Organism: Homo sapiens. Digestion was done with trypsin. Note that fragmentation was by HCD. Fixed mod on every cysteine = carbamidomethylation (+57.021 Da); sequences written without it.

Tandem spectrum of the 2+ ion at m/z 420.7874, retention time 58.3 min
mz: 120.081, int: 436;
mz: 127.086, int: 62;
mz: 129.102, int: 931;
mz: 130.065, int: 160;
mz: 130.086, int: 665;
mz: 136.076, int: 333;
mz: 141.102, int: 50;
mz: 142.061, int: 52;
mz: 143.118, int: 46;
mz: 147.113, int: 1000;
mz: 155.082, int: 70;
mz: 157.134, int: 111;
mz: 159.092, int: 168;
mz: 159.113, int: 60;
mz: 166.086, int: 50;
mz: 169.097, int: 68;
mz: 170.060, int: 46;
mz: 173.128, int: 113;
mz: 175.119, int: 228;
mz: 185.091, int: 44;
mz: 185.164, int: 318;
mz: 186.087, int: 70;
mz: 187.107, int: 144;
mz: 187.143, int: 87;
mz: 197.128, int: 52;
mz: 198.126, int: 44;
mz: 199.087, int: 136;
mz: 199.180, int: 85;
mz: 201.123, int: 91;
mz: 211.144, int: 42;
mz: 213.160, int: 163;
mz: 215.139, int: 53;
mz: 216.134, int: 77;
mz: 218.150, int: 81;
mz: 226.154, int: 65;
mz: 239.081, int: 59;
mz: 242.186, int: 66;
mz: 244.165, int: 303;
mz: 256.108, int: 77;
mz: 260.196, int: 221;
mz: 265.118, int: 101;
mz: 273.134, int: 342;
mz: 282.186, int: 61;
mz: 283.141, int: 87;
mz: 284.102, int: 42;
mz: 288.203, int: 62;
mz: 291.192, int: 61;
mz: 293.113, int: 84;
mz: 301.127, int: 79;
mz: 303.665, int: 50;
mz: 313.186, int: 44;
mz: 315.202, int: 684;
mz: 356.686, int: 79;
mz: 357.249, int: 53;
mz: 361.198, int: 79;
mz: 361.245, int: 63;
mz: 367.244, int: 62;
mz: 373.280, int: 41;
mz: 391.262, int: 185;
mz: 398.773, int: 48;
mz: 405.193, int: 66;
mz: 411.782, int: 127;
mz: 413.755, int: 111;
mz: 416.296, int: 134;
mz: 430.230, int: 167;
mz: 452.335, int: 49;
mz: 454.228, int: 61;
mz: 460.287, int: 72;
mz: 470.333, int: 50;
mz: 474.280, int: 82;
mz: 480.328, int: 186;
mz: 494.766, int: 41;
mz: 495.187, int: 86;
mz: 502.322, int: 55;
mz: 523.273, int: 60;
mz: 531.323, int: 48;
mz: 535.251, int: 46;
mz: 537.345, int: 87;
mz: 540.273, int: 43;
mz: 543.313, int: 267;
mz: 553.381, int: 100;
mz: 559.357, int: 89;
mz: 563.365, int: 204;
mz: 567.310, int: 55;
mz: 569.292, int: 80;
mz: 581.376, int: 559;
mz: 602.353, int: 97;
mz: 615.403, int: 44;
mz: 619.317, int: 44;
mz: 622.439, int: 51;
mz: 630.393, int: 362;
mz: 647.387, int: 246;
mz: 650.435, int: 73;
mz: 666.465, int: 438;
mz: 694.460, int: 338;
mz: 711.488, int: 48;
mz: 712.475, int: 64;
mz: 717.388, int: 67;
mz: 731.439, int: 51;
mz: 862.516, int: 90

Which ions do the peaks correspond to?
y1-H2O = 129.102 | y1-NH3 = 130.086 | y1 = 147.113 | b2 = 226.154 | y2-H2O = 242.186 | y4(2+) = 244.165 | y2 = 260.196 | b5-H2O(2+) = 282.186 | b5(2+) = 291.192 | y3 = 373.280 | precursor-H2O(2+) = 411.782 | a5 = 553.381 | b5-H2O = 563.365 | b5 = 581.376 | a6 = 666.465 | b6 = 694.460 | y6 = 712.475

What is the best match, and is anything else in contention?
{"KPKNLLK": "near certain, 98%"}

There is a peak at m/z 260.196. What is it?
At m/z 260.196 the ion is y2, which denotes the last 2 residues (LK), charge 1+.

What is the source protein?
Transcription factor SOX-14 (SOX14, O95416), residues 82 to 88.